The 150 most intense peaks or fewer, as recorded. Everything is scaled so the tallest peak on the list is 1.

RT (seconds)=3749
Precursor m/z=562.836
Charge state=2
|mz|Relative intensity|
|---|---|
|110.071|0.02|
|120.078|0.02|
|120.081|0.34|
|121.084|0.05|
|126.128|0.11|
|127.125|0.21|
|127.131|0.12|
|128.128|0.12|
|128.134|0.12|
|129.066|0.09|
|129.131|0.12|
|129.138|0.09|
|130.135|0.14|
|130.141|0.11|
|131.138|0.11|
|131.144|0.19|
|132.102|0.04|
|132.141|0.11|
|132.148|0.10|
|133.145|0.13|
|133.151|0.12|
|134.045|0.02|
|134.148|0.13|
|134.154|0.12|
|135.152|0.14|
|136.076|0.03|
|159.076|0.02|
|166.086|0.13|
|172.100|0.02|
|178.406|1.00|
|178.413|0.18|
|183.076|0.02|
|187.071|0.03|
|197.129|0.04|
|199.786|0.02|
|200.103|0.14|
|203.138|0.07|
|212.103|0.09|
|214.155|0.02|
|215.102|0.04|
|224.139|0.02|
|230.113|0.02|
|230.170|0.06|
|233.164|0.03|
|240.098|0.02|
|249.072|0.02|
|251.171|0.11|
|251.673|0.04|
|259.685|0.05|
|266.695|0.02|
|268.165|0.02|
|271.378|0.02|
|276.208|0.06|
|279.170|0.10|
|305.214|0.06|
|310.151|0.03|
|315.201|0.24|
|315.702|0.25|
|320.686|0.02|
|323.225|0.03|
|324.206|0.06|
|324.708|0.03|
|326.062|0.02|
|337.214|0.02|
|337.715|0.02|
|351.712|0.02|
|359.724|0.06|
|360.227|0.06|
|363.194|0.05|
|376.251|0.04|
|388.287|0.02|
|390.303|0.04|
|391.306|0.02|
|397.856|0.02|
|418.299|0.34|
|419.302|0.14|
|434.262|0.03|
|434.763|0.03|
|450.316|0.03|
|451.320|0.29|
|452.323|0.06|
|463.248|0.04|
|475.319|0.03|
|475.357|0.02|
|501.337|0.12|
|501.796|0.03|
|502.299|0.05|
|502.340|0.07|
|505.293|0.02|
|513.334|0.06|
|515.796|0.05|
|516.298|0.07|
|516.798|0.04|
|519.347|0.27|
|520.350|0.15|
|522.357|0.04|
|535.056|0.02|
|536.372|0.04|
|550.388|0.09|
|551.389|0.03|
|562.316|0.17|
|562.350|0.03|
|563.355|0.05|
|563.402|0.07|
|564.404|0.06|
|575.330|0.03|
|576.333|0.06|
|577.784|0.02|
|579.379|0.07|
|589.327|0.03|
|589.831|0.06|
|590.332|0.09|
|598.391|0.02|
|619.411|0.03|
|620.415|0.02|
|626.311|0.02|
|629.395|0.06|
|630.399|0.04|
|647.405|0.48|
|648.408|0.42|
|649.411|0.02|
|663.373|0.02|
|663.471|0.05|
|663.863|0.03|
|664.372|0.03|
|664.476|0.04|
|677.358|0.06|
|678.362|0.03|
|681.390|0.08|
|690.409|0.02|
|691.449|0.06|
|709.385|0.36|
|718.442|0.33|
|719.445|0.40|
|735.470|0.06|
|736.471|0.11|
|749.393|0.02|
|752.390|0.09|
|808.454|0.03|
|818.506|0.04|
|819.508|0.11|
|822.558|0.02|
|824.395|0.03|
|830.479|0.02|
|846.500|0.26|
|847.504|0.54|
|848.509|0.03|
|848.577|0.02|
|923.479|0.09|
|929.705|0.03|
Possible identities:
1. [+304.2071]-LTQAQIF | secure
Modified residues: a TMTpro tag on the N-terminus
Chemical formula: C46[13C]7H86N10[15N]2O14
Theoretical neutral mass: 1123.6562 Da
Share of listed intensity explained: 40%
Bonds covered: 6 of 6
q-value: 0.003
From protein: Purine nucleoside phosphorylase (PNP, P00491)
Species: Homo sapiens
Measured neutral mass: 1123.657 Da
Cleavage: one end was not made by the enzyme
Order not fixed by the main ion series: none
Annotated peaks: 166.086 y1, 279.170 y2, 418.299 b1, 519.347 b2, 647.405 b3, 718.442 b4, 846.500 b5, 501.337 b2-H2O, 629.395 b3-H2O, 390.303 a1, 619.411 a3, 818.506 a5, 120.081 immonium F, 305.214 whole tag, 126.128 reporter ion, 127.125 reporter ion, 127.131 reporter ion, 128.128 reporter ion, 128.134 reporter ion, 129.131 reporter ion, 129.138 reporter ion, 130.135 reporter ion, 130.141 reporter ion, 131.138 reporter ion, 131.144 reporter ion, 132.141 reporter ion, 132.148 reporter ion, 133.145 reporter ion, 133.151 reporter ion, 134.148 reporter ion, 134.154 reporter ion, 135.152 reporter ion, 121.084 immonium F isotope, 391.306 a1 isotope, 419.302 b1 isotope, 502.340 b2-H2O isotope, 520.350 b2 isotope, 620.415 a3 isotope, 630.399 b3-H2O isotope

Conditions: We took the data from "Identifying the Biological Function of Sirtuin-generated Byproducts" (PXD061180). Sample: Homo sapiens. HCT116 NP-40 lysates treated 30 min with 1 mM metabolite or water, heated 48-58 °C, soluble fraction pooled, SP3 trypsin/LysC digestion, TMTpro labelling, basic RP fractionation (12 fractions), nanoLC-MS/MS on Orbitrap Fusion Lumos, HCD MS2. Sample details: strain: HCT116; material: cell lysate; extract: soluble fraction after 48-58 °C heat gradient; multiplexed treatments: water control, O-acetyl-ADP-ribose, ADP-ribose, nicotinamide, NAD, AMP (1 mM each). enzyme=trypsin. These are HCD spectra acquired on Orbitrap Fusion Lumos.